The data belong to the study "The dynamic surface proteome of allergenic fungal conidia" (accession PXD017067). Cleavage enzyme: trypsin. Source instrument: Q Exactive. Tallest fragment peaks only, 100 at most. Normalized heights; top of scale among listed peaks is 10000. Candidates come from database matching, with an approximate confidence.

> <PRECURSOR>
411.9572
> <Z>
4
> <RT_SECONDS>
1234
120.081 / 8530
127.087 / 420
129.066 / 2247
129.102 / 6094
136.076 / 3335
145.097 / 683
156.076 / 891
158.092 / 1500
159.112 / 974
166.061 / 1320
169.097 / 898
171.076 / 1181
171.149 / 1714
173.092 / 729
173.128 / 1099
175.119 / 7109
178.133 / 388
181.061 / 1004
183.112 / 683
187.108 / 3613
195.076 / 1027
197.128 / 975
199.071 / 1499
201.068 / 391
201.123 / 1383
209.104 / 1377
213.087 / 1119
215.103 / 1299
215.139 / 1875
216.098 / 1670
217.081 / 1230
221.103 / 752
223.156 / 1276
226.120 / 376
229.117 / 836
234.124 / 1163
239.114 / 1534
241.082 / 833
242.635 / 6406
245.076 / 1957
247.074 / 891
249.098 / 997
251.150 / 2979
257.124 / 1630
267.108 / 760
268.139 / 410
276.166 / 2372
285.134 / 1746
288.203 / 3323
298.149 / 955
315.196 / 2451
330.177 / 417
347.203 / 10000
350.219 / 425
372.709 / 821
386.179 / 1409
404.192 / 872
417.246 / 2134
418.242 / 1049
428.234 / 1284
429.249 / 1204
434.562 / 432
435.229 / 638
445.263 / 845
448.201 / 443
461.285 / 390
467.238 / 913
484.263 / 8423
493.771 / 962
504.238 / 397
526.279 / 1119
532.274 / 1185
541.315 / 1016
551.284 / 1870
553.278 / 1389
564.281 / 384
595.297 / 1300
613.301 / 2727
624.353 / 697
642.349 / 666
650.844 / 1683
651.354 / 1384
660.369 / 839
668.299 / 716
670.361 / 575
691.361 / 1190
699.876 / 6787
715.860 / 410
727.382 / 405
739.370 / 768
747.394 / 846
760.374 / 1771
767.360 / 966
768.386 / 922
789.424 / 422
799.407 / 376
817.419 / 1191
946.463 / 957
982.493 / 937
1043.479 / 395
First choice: TNEGVREVFEHATR (0.99)
Monoisotopic mass: 1643.8016 Da
Error: -1.1 ppm
Matched intensity: 37%
Cleavages seen: 8 of 13
Order not shown by the fragments: T1-N2, G4-V8
Peak annotations:
  175.12 y1
  276.17 y2
  347.20 y3
  484.26 y4
  242.64 y4++
  613.30 y5
  760.37 y6
  650.84 y11++
  216.10 b2
  158.09 y1-NH3
  330.18 y3-NH3
  467.24 y4-NH3
  234.12 y4-NH3++
  595.30 y5-H2O
  298.15 y5-H2O++
  564.28 y9-NH3++
  199.07 b2-NH3
  120.08 immonium F